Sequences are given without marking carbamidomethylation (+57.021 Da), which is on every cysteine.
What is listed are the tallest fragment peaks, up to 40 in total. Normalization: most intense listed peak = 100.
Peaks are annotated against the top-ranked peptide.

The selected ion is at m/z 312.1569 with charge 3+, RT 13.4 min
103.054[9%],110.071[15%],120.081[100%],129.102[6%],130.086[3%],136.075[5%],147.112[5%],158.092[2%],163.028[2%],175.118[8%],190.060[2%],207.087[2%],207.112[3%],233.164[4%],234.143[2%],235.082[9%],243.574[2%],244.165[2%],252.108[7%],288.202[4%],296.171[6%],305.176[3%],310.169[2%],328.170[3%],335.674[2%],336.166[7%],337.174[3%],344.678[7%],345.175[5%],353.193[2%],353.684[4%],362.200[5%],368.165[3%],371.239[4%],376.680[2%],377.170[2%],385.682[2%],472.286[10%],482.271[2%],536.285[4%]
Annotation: y1 +R 175.118, y2 +I 288.202, y4 +TM[Oxidation] 536.285, y5^2+ +H 337.174, y1-NH3 158.092, y3-CH4SO 371.239, y4-CH4SO 472.286, y5-CH4SO^2+ 305.176, y5-H2O^2+ 328.170, y6-NH3^2+ 385.682, int NH 252.108, immonium H 110.071, immonium F 120.081
Call: FNHTM[Oxidation]IR
How sure: high
Lower-ranked matches: none close
Calculated monoisotopic mass: 933.4491 Da
Precursor mass error: -0.2 ppm
Explained intensity: 61%
Bond coverage: 4 of 6
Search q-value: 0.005

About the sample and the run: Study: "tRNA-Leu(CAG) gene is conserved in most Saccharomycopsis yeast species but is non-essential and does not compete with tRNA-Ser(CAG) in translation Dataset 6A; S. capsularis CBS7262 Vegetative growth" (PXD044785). Organism of origin: Saccharomycopsis capsularis. Conditions of this sample: strain: CBS7262; material: cells; time: vegetative growth, 3 days; medium: YPD agar. The digest was prepared with trypsin. Fragment spectra were generated by HCD and measured on Q Exactive.